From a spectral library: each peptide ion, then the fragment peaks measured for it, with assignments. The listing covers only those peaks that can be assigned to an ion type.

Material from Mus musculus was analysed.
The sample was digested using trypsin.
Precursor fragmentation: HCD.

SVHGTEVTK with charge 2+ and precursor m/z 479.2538
- 147.113 11 y1
- 159.113 19 a2
- 187.108 4 b2
- 195.088 2 HG internal
- 230.150 2 y2-H2O
- 237.134 1 VH internal
- 248.160 10 y2
- 288.119 1 GTE internal
- 306.156 8 b3-H2O
- 324.167 11 b3
- 347.229 3 y3
- 377.198 6 y7-H2O(2+)
- 381.188 1 b4
- 386.203 100 y7(2+)
- 425.178 3 HGTE internal
- 435.737 5 y8(2+)
- 470.250 4 precursor-H2O(2+)
- 482.235 1 b5
- 577.319 3 y5
- 593.267 2 b6-H2O
- 611.278 7 b6
- 616.329 2 y6-H2O
- 634.340 30 y6
- 682.351 1 a7
- 692.335 1 b7-H2O
- 710.347 6 b7
- 753.390 2 y7-H2O
- 771.399 23 y7
- 793.384 3 b8-H2O
- 811.402 3 b8
Confidence: firm

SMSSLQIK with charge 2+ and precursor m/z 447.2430
- 84.045 10 immonium Q-NH3
- 84.081 24 immonium K-NH3
- 86.097 61 immonium L/I
- 101.072 8 immonium Q
- 104.053 16 immonium M
- 129.103 42 y1-H2O
- 130.087 11 y1-NH3
- 147.113 24 y1
- 191.085 100 a2
- 219.080 27 b2
- 260.198 11 y2
- 416.215 16 SSLQ internal
- 501.340 6 y4
- 588.374 10 y5
- 675.405 55 y6
Confidence: firm

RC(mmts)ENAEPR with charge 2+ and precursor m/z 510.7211
- 157.108 2 y1-H2O
- 158.093 1 y1-NH3
- 175.119 8 y1
- 254.161 2 y2-H2O
- 255.145 14 y2-NH3
- 272.172 100 y2
- 435.148 3 b3
- 501.716 2 precursor-H2O(2+)
- 502.207 22 precursor-NH3(2+)
- 549.189 2 b4
- 586.293 4 y5
- 592.231 3 a5
- 603.201 1 b5-NH3
- 620.228 5 b5
- 715.336 2 y6
- 721.275 20 a6
- 732.244 8 b6-NH3
- 749.270 86 b6
- 846.327 2 b7
- 864.333 8 y7
Confidence: firm

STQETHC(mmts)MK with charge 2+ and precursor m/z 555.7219
- 84.045 28 immonium E-H2O
- 84.081 23 immonium K-NH3
- 101.071 68 immonium Q
- 104.053 6 immonium M
- 110.071 21 immonium H
- 129.102 44 y1-H2O
- 130.086 29 y1-NH3
- 147.113 53 y1
- 161.092 99 a2
- 171.076 57 b2-H2O
- 189.087 78 b2
- 212.103 7 TQ-H2O internal
- 230.113 19 TQ internal
- 240.096 5 QE-H2O internal
- 258.108 7 QE internal
- 278.153 23 y2
- 287.062 7 HC(mmts) internal
- 299.135 20 b3-H2O
- 317.147 5 b3
- 359.153 6 TQE internal
- 388.110 5 THC(mmts) internal
- 427.149 39 y3
- 452.677 58 y7-H2O(2+)
- 453.170 92 y7-NH3(2+)
- 461.682 17 y7(2+)
- 503.199 7 y8-H2O(2+)
- 512.206 33 y8(2+)
- 517.154 7 ETHC(mmts) internal
- 546.713 10 precursor-H2O(2+)
- 564.207 36 y4
- 665.258 61 y5
- 776.293 13 y6-H2O
- 794.299 100 y6
- 904.345 16 y7-H2O
- 905.335 59 y7-NH3
- 922.357 53 y7
- 964.330 7 b8
Confidence: firm